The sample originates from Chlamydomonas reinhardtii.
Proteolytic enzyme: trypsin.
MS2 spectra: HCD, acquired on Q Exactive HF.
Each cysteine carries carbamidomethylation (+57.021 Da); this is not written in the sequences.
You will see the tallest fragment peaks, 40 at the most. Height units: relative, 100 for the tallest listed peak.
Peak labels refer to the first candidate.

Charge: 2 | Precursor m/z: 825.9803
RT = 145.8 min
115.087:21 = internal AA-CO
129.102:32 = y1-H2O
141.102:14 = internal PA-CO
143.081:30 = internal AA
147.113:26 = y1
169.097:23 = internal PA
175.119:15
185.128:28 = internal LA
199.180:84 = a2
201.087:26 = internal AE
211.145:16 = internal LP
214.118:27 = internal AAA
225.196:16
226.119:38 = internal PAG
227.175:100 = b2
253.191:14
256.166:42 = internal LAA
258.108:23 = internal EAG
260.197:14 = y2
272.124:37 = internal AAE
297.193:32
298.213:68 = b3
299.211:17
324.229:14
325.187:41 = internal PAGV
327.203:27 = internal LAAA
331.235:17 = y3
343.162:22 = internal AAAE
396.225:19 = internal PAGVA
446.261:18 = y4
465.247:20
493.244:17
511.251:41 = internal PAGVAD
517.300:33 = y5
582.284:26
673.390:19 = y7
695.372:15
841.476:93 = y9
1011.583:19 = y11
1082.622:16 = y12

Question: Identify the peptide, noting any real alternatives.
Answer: LLAAAEAGLPAGVADALK 99%

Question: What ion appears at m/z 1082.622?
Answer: Peak m/z 1082.622 -> y12: the last 12 residues (AGLPAGVADALK), charge 1+.

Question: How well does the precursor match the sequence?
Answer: +6.6 ppm, based on a calculated m/z of 825.9749.